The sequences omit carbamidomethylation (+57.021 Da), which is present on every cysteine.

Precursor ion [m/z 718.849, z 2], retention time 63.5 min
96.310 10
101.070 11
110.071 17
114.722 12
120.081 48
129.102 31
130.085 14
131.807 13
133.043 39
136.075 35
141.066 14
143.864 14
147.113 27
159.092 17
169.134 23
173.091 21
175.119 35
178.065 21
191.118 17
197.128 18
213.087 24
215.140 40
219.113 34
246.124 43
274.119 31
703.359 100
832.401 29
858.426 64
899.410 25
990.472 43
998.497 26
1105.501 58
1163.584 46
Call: FALDGTEPASCLR
Confidence in the match: near certain
Modified residues: only the fixed ones; Calculated monoisotopic mass: 1435.6766 Da; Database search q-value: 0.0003; Species: Toxoplasma gondii; Residues the ladder does not order: F1-A2, G5-T6, P8-L12
Matched peaks:
96.310 10 unassigned
101.070 11 unassigned
110.071 17 unassigned
114.722 12 unassigned
120.081 48 imm(F)
129.102 31 unassigned
130.085 14 unassigned
131.807 13 unassigned
133.043 39 imm(C(cam))
136.075 35 unassigned
141.066 14 unassigned
143.864 14 unassigned
147.113 27 unassigned
159.092 17 unassigned
169.134 23 unassigned
173.091 21 unassigned
175.119 35 y1
178.065 21 unassigned
191.118 17 a2
197.128 18 unassigned
213.087 24 unassigned
215.140 40 unassigned
219.113 34 b2
246.124 43 unassigned
274.119 31 unassigned
703.359 100 y6
832.401 29 y7
858.426 64 unassigned
899.410 25 unassigned
990.472 43 y9
998.497 26 unassigned
1105.501 58 y10
1163.584 46 unassigned

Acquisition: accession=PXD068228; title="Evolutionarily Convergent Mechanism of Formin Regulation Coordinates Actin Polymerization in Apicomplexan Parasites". Species: Toxoplasma gondii ME49. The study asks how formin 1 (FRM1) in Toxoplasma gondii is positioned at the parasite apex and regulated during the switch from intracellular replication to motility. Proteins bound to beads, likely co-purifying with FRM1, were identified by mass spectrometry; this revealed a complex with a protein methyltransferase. Recorded for this sample: strain: ME49; extract: in-gel tryptic digest. Enzymatic digestion was performed using trypsin. The peptides were measured on Orbitrap Eclipse.